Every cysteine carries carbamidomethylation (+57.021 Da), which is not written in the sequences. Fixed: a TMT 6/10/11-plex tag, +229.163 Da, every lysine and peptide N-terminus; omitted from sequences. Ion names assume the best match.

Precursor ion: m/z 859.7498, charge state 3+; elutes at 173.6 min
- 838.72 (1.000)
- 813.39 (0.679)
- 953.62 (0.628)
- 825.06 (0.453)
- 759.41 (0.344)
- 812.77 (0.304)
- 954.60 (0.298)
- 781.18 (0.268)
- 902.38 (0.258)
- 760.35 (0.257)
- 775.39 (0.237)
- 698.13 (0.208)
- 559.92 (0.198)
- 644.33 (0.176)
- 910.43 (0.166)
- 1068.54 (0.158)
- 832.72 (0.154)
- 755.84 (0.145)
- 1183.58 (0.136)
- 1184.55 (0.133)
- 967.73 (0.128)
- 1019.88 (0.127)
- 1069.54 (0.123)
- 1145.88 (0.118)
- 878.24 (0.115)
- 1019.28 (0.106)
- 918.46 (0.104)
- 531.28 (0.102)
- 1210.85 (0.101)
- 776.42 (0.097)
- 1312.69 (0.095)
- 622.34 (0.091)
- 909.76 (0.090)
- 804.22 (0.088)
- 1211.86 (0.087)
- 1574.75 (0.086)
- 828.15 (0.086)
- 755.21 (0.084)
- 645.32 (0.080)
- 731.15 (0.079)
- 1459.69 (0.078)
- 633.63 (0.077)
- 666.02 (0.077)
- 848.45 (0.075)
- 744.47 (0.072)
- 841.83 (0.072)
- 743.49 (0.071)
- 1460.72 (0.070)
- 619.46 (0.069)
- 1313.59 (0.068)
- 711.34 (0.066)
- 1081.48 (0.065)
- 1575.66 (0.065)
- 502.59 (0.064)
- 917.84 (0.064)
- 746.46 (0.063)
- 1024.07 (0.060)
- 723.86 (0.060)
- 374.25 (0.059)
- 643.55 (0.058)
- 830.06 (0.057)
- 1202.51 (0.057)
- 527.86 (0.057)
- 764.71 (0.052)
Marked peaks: y4+ (531.28), y5+ +L (644.33), y6+ +V (743.49), y8+ +PL (953.62), y9+ +D (1068.54), y10+ +D (1183.58), y11+ +E (1312.69), y12+ +F (1459.69), y13+ +D (1574.75), y15++ +PM(ox) (909.76), b3+ +NMF (622.34), b4+ +H (759.41), b7++ +PM(ox)D (559.92), b9++ +FE (698.13), b10++ +D (755.21), b11++ +D (812.77), b13++ +PL (917.84), b14++ +V (967.73), b15++ +L (1024.07), b16++ +N (1081.48), b17++ +E (1145.88), b18++ +I (1202.51), b10-H2O++ (746.46), y5+ isotope (645.32), y8+ isotope (954.60), y9+ isotope (1069.54), y11+ isotope (1313.59), y12+ isotope (1460.72), y13+ isotope (1575.66)
Proposed sequence: NMFHPM(ox)DFEDDPLVLNEIR [high, 90%] or NM(ox)FHPMDFEDDPLVLNEIR [very low, 5%]
The fragments leave the site open.
Modified residues: oxidation on M6
Monoisotopic mass: 2576.2242 Da
Source protein: 17S U2 SnRNP complex component HTATSF1 (HTATSF1, O43719)
Protein positions: 270-288
Species: Homo sapiens
Residues the ladder does not order: N1-F3, P5-M6, P12-L13

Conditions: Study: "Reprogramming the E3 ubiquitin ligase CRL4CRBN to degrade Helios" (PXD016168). The sample material stems from Homo sapiens. Sample conditions: run type: fraction series; strain: Jurkat; material: cells; health: T-cell acute lymphoblastic leukemia cell line; time: 4 hours; tmt channels: vehicle (DMSO) x3, ALV1 1 µM, ALV2 1 µM; fraction: 2. The protease here was trypsin. MS/MS on Orbitrap Fusion Lumos, fragmentation by CID. Fragments were measured at unit resolution, so match them within 0.5 m/z.